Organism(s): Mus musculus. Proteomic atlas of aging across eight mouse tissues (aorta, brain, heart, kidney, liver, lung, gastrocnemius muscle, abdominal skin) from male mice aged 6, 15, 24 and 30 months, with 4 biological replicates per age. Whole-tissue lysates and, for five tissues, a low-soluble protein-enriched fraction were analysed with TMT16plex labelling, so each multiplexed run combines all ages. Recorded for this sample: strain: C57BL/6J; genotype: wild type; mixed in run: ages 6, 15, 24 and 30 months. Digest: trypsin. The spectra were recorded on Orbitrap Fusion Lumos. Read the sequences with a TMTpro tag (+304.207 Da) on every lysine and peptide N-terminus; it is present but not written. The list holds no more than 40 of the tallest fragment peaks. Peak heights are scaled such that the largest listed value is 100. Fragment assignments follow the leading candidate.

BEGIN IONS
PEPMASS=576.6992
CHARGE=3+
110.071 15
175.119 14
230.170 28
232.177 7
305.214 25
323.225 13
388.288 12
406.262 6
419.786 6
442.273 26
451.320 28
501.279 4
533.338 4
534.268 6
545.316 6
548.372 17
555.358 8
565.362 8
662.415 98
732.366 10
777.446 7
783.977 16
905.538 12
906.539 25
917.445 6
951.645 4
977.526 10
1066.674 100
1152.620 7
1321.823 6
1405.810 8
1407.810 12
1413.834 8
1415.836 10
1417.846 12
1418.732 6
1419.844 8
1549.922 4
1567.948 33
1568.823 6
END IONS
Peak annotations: 451.320 = y1, 565.362 = y2, 662.415 = y3, 777.446 = y4, 406.262 = b1, 419.786 = b2 2+, 951.645 = b3, 1066.674 = b4, 305.214 = cleaved tag
First choice: TKLDPNK
Confidence: 99%
Calculated monoisotopic mass: 1727.0763 Da; Mass error: -0.3 ppm; Explained intensity: 44%; Bonds covered: 6 of 6; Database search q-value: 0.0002; Protein match: Dedicator of cytokinesis protein 8 (Dock8, Q8C147); Taxon: Mus musculus; Neutral mass: 1727.076 Da; Order not shown by the fragments: none